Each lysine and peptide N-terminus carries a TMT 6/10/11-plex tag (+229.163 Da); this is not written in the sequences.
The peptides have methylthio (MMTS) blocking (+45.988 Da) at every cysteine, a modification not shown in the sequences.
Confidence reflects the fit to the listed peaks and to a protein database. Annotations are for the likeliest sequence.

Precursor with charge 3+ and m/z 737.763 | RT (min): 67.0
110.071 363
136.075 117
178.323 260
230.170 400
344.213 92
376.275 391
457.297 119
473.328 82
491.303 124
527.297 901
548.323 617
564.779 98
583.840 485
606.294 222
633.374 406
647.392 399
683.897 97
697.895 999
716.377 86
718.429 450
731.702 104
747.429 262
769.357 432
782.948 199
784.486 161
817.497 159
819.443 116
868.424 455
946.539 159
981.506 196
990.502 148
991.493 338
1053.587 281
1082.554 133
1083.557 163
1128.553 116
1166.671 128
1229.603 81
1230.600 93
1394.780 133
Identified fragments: y1 +K (376.28), y2 +D (491.30), y3 +G (548.32), y4 +V (647.39), y5 +A (718.43), y6 +V (817.50), y7 +E (946.54), b5 (784.49), b8 +PGD (1053.59), b8²⁺ (527.30), b9 +I (1166.67), b9²⁺ (583.84), b10²⁺ +V (633.37), b11 +E (1394.78), b11²⁺ (697.90), b12²⁺ +V (747.43), b13²⁺ +A (782.95), tag ion (230.17)
Candidate: ARDIVPGDIVEVAVGDK
ID confidence: 0.99
PTMs: only the fixed ones; Formula: C92[13C]8H169N23[15N]2O30; Calculated monoisotopic mass: 2210.2676 Da; Intensity explained: 63%
Apparently also in the isolation window: NICYVITHGDAKDQE (3+, m/z 737.37): b2 (457.30), b3 (606.29), b4 (769.36), y5 (819.44), b5 (868.42), b6 (981.51), y7 (991.49), b7 (1082.55), y8 (1128.55)

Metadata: In terms of species, the sample is from Mus musculus. The sample: strain: C57BL/6J; material: quadriceps muscle; extract: TiO2 phosphopeptide enrichment (acetyl-lysine flow-through); sex: female; mixed groups: young, aged, aged + Corylin, pooled reference. Digestion enzyme: trypsin. For these measurements the instrument was Orbitrap Fusion Lumos.